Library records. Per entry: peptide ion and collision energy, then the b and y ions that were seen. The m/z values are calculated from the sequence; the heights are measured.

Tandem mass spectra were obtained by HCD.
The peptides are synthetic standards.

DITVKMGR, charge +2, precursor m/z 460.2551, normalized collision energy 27
175.119 : 84.3% <y1+> / 229.118 : 57.9% <b2+> / 232.140 : 17.5% <y2+> / 295.676 : 6.3% <y5++>
330.166 : 23.3% <b3+> / 346.200 : 100.0% <y6++> / 363.181 : 28.5% <y3+> / 402.742 : 40.1% <y7++>
590.344 : 42.0% <y5+>

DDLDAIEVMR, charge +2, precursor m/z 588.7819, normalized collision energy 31
175.119 : 12.1% <y1+> / 231.061 : 37.8% <b2+> / 306.159 : 9.5% <y2+> / 344.145 : 13.0% <b3+>
405.228 : 17.2% <y3+> / 459.172 : 14.1% <b4+> / 530.209 : 14.4% <b5+> / 534.270 : 59.2% <y4+>
643.293 : 0.9% <b6+> / 647.354 : 58.6% <y5+> / 718.392 : 66.9% <y6+> / 772.336 : 0.8% <b7+>
833.419 : 100.0% <y7+> / 946.503 : 17.4% <y8+>

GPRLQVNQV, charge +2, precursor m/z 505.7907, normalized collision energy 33
118.086 : 11.2% <y1+> / 155.081 : 1.7% <b2+> / 246.145 : 14.0% <y2+> / 276.666 : 12.7% <b5++>
311.183 : 15.1% <b3+> / 326.200 : 6.3% <b6++> / 360.188 : 4.8% <y3+> / 383.222 : 15.3% <b7++>
424.267 : 12.8% <b4+> / 447.251 : 17.1% <b8++> / 552.325 : 97.3% <b5+> / 651.394 : 83.7% <b6+>
765.437 : 100.0% <b7+> / 893.495 : 20.2% <b8+>

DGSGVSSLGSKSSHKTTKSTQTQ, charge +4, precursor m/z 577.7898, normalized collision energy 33
147.076 : 96.1% <y1+> / 173.056 : 87.0% <b2+> / 248.124 : 46.9% <y2+> / 260.088 : 31.3% <b3+>
317.109 : 12.9% <b4+> / 416.178 : 6.2% <b5+> / 511.777 : 14.6% <y9++> / 535.945 : 7.1% <y15+++>
539.601 : 18.0% <b17+++> / 564.262 : 8.6% <y5+> / 573.639 : 16.2% <y16+++> / 602.650 : 14.0% <y17+++>
631.661 : 100.0% <y18+++> / 664.683 : 26.0% <y19+++> / 667.339 : 15.2% <y12++> / 683.691 : 55.7% <y20+++>
692.357 : 8.8% <y6+> / 712.701 : 38.2% <y21+++> / 721.361 : 11.5% <b22+++> / 731.386 : 12.7% <y13++>
774.902 : 9.1% <y14++> / 793.405 : 17.9% <y7+> / 803.413 : 72.6% <y15++> / 859.955 : 26.5% <y16++>
894.453 : 37.2% <y8+> / 903.471 : 28.3% <y17++> / 946.987 : 53.5% <y18++>